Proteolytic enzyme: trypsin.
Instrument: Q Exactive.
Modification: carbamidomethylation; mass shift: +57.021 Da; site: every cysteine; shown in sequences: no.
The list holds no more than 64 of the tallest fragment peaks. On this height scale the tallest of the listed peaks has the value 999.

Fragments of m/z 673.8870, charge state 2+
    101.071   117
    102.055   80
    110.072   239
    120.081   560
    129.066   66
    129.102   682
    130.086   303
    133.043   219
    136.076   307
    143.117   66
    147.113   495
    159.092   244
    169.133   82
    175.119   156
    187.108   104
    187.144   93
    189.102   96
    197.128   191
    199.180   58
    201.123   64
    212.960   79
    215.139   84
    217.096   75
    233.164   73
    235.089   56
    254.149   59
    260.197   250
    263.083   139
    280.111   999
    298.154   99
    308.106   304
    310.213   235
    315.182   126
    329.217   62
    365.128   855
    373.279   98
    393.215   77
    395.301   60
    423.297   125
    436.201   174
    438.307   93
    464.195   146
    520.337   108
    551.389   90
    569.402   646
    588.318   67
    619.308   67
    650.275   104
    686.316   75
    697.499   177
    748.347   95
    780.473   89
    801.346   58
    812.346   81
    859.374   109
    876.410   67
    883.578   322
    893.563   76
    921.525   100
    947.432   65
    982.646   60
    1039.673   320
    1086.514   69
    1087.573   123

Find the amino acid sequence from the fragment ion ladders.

The precursor appears at m/z 673.8870 with charge 2+; its neutral mass is 1345.759 Da.

y ions: C-terminus first, starting mass water plus a proton (19.018):
y1 147.113: +128.095 = K
y2 260.197: +113.084 = L/I
y3 373.279: +113.082 = L/I
y5 569.402: +196.123 = possibly P + V
y6 697.499: +128.097 = K
y7 883.578: +186.079 = W
y8 982.646: +99.068 = V
y9 1039.673: +57.027 = G
From the end of the y ladder to the whole peptide (MH+): 307.09 = possibly C(+57.02) + F

Take a proton (1.007) as the start and read the b series from the N-terminus:
b2 308.106: +307.099 = possibly C(+57.02) + F
b3 365.128: +57.022 = G
b4 464.195: +99.067 = V
b5 650.275: +186.080 = W
b ion 1087.573: +437.298 = a gap, left open
The last b ion falls 241.18 short of MH+ minus water, which corresponds to possibly K + L/I

What the steps support is <gap 307.099>GVWK<gap 196.123>LLK; they leave the rest open. Mass does not tell L from I, so L stands for either.

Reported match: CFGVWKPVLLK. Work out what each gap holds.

Gap 307.099 -> C[Carbamidomethyl]F (307.099)
Gap 196.123 -> PV (196.121)
The peptide's calculated mass is 1345.758 Da.

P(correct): 99%
Labelled peaks:
* 147.113 = y1
* 260.197 = y2
* 373.279 = y3
* 569.402 = y5
* 697.499 = y6
* 883.578 = y7
* 982.646 = y8
* 1039.673 = y9
* 520.337 = y9²⁺
* 308.106 = b2
* 365.128 = b3
* 464.195 = b4
* 650.275 = b5
* 1087.573 = b9
* 129.102 = y1-H2O
* 130.086 = y1-NH3
* 133.043 = a1
* 280.111 = a2
* 436.201 = a4
* 169.133 = internal-PV-CO
* 197.128 = internal-PV
* 310.213 = internal-PVL
* 315.182 = internal-WK
* 423.297 = internal-PVLL
* 438.307 = internal-KPVL
* 120.081 = imm(F)
* 159.092 = imm(W)